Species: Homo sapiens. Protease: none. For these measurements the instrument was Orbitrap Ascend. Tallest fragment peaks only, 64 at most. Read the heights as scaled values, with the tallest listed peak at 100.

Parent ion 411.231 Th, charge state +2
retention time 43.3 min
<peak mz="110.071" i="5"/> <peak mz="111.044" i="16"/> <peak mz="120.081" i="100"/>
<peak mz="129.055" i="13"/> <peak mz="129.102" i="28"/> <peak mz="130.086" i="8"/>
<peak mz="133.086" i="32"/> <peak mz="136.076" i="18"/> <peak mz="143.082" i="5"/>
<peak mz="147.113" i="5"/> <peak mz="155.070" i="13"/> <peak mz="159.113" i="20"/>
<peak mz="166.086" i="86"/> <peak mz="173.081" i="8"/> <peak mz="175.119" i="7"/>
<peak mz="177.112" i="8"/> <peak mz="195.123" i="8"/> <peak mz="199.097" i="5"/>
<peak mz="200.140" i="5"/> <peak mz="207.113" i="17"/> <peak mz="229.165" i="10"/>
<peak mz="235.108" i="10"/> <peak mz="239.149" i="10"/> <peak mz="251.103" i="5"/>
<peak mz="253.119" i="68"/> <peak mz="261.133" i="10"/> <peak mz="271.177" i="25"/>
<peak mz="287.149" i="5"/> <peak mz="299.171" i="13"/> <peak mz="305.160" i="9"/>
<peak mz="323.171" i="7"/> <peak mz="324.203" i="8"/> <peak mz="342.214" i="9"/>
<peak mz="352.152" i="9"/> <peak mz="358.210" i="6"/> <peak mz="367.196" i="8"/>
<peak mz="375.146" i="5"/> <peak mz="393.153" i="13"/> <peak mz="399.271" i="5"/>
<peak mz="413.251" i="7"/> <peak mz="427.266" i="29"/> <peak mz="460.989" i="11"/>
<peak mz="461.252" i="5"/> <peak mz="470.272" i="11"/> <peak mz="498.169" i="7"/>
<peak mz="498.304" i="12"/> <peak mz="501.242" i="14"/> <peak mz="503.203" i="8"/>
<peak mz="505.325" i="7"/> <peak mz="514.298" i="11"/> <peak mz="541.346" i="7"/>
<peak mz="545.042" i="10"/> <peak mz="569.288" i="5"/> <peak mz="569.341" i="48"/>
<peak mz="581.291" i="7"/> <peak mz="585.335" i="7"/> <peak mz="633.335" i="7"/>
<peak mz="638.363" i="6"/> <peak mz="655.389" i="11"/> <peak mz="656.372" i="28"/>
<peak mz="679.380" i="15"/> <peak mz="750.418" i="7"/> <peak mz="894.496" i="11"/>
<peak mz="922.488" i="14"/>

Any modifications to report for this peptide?
No.

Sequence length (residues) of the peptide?
Number of residues: 9.

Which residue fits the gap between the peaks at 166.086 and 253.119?
The observed gap, 87.033, agrees with the residue mass of serine (S), 87.032.

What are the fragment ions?
166.086 -> y(1) +F, 253.119 -> y(2) +S, 679.380 -> y(7), 750.418 -> y(8) +A, 143.082 -> b(2) +AA, 271.177 -> b(3) +K, 342.214 -> b(4) +A, 413.251 -> b(5) +A, 470.272 -> b(6) +G, 569.341 -> b(7) +V, 656.372 -> b(8) +S, 235.108 -> y(2)-H2O, 367.196 -> y(8)-NH3++, 324.203 -> b(4)-H2O, 638.363 -> b(8)-H2O, 541.346 -> a(7), 200.140 -> internal-AK, 299.171 -> internal-AAGV, 120.081 -> Imm-F

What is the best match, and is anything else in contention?
  AAKAAGVSF (very high)

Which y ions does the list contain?
y1, y2, y7 and y8.

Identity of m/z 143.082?
The ion b(2) gives the peak at m/z 143.082; it corresponds to the first 2 residues (AA), charge 1+.